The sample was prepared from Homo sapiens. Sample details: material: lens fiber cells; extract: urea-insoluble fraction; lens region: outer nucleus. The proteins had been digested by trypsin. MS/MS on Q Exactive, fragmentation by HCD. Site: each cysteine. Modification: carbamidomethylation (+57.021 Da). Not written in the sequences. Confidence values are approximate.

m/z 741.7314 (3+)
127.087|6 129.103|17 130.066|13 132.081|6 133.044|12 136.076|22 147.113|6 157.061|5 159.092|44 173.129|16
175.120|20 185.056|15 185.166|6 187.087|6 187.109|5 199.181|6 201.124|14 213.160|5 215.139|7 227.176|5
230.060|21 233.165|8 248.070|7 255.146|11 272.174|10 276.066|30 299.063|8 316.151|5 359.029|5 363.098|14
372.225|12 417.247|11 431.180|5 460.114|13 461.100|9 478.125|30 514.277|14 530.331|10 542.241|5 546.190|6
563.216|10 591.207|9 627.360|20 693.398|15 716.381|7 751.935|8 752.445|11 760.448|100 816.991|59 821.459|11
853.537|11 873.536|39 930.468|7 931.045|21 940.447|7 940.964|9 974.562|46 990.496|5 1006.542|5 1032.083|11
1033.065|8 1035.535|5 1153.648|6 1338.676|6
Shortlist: {"CDSDILPLRNWLLLNQPR": "almost certain, 99%"}
Formula: C98H159N29O28S
Precursor error: +4.2 ppm
Backbone bonds with an ion: 12 of 17
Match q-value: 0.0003
Organism: Homo sapiens
Observed mass: 2222.172 Da
Labelled peaks: 175.120 y1+, 272.174 y2+, 514.277 y4+, 627.360 y5+, 853.537 y7+, 1153.648 y9+, 760.448 y12++, 816.991 y13++, 873.536 y14++, 931.045 y15++, 974.562 y16++, 1032.083 y17++, 276.066 b2+, 363.098 b3+, 478.125 b4+, 591.207 b5+, 255.146 y2-NH3+, 751.935 y12-NH3++, 460.114 b4-H2O+, 133.044 a1+, 248.070 a2+, 563.216 a5+, 199.181 internal IL-CO, 227.176 internal IL, 316.151 internal SDI, 431.180 internal DSDI, 159.092 Imm-W